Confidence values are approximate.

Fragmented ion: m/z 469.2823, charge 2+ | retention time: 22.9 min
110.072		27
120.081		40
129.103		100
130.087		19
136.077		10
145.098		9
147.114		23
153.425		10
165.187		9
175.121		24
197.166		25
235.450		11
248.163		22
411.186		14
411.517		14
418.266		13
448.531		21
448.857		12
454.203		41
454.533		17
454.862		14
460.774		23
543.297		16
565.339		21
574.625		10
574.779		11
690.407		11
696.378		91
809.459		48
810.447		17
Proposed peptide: KIMFGLTK
Reliability: 99%
Modifications: none
Cleavages seen: 6 of 7
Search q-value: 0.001
Residues the ladder does not order: G5-L6
Identified fragments: 120.081 = imm F | 129.103 = y_1-H2O | 130.087 = y_1-NH3 | 147.114 = y_1 | 248.163 = y_2 | 418.266 = y_4 | 460.774 = p-NH3^2+ | 565.339 = y_5 | 690.407 = b_6 | 696.378 = y_6 | 809.459 = y_7

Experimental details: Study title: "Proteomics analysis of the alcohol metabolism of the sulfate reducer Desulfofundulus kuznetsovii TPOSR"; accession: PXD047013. Organism: Desulfofundulus sp. TPOSR. The sample: strain: TPOSR (DSM 110707); genome: GCF_011393055.1; material: cells; treatment: lactate (20 mM) as electron donor; time: mid-exponential phase. Digestion of the proteins employed trypsin. The mass spectrometer used was Orbitrap Exploris 480, with HCD as the fragmentation method.